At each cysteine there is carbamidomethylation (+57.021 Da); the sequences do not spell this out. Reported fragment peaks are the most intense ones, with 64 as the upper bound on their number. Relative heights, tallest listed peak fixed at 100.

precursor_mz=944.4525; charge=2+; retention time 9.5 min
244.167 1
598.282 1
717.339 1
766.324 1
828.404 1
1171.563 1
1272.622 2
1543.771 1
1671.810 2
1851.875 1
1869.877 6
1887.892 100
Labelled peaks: 244.167: y2 | 1171.563: y11 | 1272.622: y12 | 1543.771: y15 | 1671.810: y16 | 717.339: b7 | 766.324: b15^2+ | 598.282: b6-18 | 1887.892: precursor
Top hit: SEQGTLTSSESHSEAIPK
Posterior probability: 0.90
Modifications: none
Formula: C77H126N22O33
Calculated monoisotopic mass: 1886.8858 Da
Error: +2.5 ppm
Intensity explained: 93%
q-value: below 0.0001
Residues whose order the peaks leave open: S1-E2, G4-L6, S8-A15, P17-K18

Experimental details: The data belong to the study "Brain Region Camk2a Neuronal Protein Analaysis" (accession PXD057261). The biological material was derived from Mus musculus. Experimental condition: extract: BONCAT-labelled protein enrichment (DBCO beads). Digestion was done with trypsin. Spectrometer: timsTOF Pro.